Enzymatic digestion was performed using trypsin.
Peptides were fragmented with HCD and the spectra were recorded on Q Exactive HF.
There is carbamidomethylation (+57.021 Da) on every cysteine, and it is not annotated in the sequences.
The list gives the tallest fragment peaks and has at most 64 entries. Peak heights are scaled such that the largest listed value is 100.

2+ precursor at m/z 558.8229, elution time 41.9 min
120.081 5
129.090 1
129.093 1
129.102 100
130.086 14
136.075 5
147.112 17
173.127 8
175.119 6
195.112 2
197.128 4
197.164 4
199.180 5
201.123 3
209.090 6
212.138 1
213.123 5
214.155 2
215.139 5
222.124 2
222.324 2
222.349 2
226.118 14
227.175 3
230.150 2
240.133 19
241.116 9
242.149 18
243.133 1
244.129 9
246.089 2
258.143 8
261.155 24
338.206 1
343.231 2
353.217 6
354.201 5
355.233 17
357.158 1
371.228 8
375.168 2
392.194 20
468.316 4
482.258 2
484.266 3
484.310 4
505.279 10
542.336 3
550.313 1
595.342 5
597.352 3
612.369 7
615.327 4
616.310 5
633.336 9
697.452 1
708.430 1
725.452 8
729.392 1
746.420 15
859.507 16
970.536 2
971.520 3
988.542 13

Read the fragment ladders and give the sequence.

The uncharged mass of the precursor at m/z 558.8229 (2+) is 1115.631 Da.

y series read C-terminus first; origin at water plus a proton (19.018):
y1 147.112: +128.094 = K
y2 261.155: +114.043 = N
y3 392.194: +131.039 = M
y4 505.279: +113.085 = L/I
y5 633.336: +128.057 = Q
y6 746.420: +113.084 = L/I
y7 859.507: +113.087 = L/I
y8 988.542: +129.035 = E
The last y ion falls 128.10 short of MH+, which corresponds to K

The b-ion series, read from the N-terminus, with a start of 1.007 (one proton):
b2 258.143: +257.136 = a mass that would fit A + W, or E + K, or R + T
b3 371.228: +113.085 = L/I
b4 484.310: +113.082 = L/I
b5 612.369: +128.059 = Q
b6 725.452: +113.083 = L/I
b8 970.536: +245.084 = a mass that would fit M + N
From the end of the b ladder to the whole peptide (MH+, less water): 128.09 = K

KEILQIMNK is the matched peptide, and its calculated mass is 1115.637 Da. The mass differences alone cannot distinguish L from I.

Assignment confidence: confident, 99%
Peaks accounted for:
129.102: y1-H2O
130.086: y1-NH3
147.112: y1
199.180: int IL-CO
214.155: int LQ-CO
215.139: int EI-CO
227.175: int IL
230.150: a2
240.133: b2-H2O
241.116: b2-NH3
242.149: int LQ
243.133: int EI
244.129: y2-NH3
246.089: int MN
258.143: b2
261.155: y2
343.231: a3
353.217: b3-H2O
354.201: b3-NH3
355.233: int ILQ
371.228: b3
375.168: y3-NH3
392.194: y3
468.316: int ILQI
484.310: b4
505.279: y4
550.313: precursor-NH3(2+)
595.342: b5-NH3
612.369: b5
616.310: y5-NH3
633.336: y5
708.430: b6-NH3
725.452: b6
729.392: y6-NH3
746.420: y6
859.507: y7
970.536: b8
971.520: y8-NH3
988.542: y8